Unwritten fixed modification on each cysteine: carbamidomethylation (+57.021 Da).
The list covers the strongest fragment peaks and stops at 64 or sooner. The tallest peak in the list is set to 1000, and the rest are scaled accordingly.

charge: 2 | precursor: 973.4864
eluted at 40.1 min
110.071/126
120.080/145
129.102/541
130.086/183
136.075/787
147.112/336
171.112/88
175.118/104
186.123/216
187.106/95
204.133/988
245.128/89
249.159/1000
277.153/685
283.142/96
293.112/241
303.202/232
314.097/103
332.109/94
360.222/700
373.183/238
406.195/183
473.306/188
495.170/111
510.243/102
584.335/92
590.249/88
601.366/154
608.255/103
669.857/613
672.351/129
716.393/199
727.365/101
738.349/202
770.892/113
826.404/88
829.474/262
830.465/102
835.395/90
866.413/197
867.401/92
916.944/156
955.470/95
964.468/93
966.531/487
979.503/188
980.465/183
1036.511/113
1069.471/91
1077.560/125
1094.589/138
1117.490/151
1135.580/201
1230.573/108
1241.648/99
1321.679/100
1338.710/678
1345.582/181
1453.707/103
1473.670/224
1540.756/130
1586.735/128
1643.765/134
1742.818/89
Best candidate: IYESDPFQHLDQIGVGK
Match confidence: 99%
Competing matches: -
Modified residues: none
Elemental formula: C88H132N22O28
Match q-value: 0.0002
Observed mass: 1944.958 Da
Residues the ladder does not order: none
Fragment assignments:
110.071/126 imm. H
120.080/145 imm. F
129.102/541 y_1-H2O
130.086/183 y_1-NH3
136.075/787 imm. Y
147.112/336 y_1
171.112/88 IG internal
175.118/104 ?
186.123/216 y_2-H2O
187.106/95 y_2-NH3
204.133/988 y_2
245.128/89 PF internal
249.159/1000 a_2
277.153/685 b_2
283.142/96 ?
293.112/241 YE internal
303.202/232 y_3
314.097/103 ESD-H2O internal
332.109/94 ESD internal
360.222/700 y_4
373.183/238 PFQ internal
406.195/183 b_3
473.306/188 y_5
495.170/111 YESD internal
510.243/102 PFQH internal
584.335/92 y_6-NH3
590.249/88 b_5-H2O
601.366/154 y_6
608.255/103 b_5
669.857/613 y_12++
672.351/129 ?
716.393/199 y_7
727.365/101 y_13++
738.349/202 PFQHLD internal
770.892/113 y_14++
826.404/88 y_15-H2O++
829.474/262 y_8
830.465/102 ?
835.395/90 ?
866.413/197 ?
867.401/92 ?
916.944/156 y_16++
955.470/95 ?
964.468/93 precursor-H2O++
966.531/487 y_9
979.503/188 ?
980.465/183 ?
1036.511/113 ?
1069.471/91 ?
1077.560/125 y_10-NH3
1094.589/138 y_10
1117.490/151 b_9
1135.580/201 ?
1230.573/108 b_10
1241.648/99 y_11
1321.679/100 y_12-NH3
1338.710/678 y_12
1345.582/181 ?
1453.707/103 ?
1473.670/224 b_12
1540.756/130 y_14
1586.735/128 b_13
1643.765/134 b_14
1742.818/89 b_15

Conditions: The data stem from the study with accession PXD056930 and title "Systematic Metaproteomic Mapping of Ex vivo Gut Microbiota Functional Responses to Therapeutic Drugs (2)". Sample conditions: organism: human gut metagenome; material: feces (ex vivo cultured gut microbiota). Proteins were proteolysed with trypsin. Acquisition: HCD on Orbitrap Exploris 480.